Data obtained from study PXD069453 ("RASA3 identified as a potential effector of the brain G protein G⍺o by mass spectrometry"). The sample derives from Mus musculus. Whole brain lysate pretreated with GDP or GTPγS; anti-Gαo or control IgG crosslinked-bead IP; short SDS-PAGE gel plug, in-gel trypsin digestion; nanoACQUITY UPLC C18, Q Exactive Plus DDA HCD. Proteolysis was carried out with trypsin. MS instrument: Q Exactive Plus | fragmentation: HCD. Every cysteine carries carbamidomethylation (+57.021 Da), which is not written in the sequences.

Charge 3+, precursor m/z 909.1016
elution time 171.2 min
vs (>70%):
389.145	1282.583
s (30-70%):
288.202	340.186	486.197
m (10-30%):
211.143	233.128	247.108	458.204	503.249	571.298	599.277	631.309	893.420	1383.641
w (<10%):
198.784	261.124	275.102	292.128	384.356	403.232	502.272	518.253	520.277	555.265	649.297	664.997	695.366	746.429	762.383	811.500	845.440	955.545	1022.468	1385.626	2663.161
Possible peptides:
1) [-17.0265]-QYNPLPIEYQLTPYEMLMDDIR (almost certain, 99%)
Calculated mass: 2724.2815 Da
Precursor mass error: +0.5 ppm
Matched intensity: 84%
Bond coverage: 13 of 21
From protein: Protein spire homolog 1 (Spire1, Q52KF3)
Location: 135-156
Species: Mus musculus
Neutral mass: 2724.283 Da
Order not fixed by the main ion series: Q1-Y2, P6-L11, P13-Y14, I21-R22
Ions assigned: internal PL = 211.143; internal PY-CO = 233.128; a2 = 247.108; internal PY = 261.124; b2 = 275.102; y2 = 288.202; internal YQ = 292.128; internal PIE = 340.186; b3 = 389.145; y3 = 403.232; a4 = 458.204; b4 = 486.197; internal PIEY = 503.249; y4 = 518.253; b5 = 599.277; internal PIEYQ = 631.309; y5 = 649.297; y6 = 762.383; y7 = 893.420; y8 = 1022.468; y10 = 1282.583; y11 = 1383.641